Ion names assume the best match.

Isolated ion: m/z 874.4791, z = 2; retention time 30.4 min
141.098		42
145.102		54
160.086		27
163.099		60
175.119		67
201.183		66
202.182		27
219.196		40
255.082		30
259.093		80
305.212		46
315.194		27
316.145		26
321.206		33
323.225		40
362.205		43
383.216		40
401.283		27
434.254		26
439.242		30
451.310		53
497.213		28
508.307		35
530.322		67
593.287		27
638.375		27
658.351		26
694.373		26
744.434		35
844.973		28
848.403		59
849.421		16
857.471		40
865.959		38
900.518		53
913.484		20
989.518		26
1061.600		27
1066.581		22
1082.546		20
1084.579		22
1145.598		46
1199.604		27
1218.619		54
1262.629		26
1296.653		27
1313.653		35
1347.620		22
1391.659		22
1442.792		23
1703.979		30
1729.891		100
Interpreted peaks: 175.119: y1+; 401.283: y3+; 530.322: y4+; 744.434: y6+; 900.518: y7+; 434.254: b1+; 1218.619: b8+; 865.959: precursor-NH3++; 305.212: tag ion
Peptide: [iTRAQ8plex]-EGLEDRVDEILR [very high, 99%]
Molecular formula: C67[13C]7H126N21[15N]O26
Calculated mass: 1746.9419 Da
Precursor mass error: +1.0 ppm
Explained intensity: 21%
Bond coverage: 6 of 11
Observed mass: 1746.944 Da
Stretches of unproven order: G2-D5, V7-D8

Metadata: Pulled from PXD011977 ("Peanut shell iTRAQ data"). The biological material was derived from Arachis hypogaea. The sample: run type: fraction series; material: shell; extract: high-pH reversed-phase peptide fraction; itraq channels: mixed treatment conditions. Peptides were produced with trypsin as the protease. The mass spectrometer was TripleTOF 5600.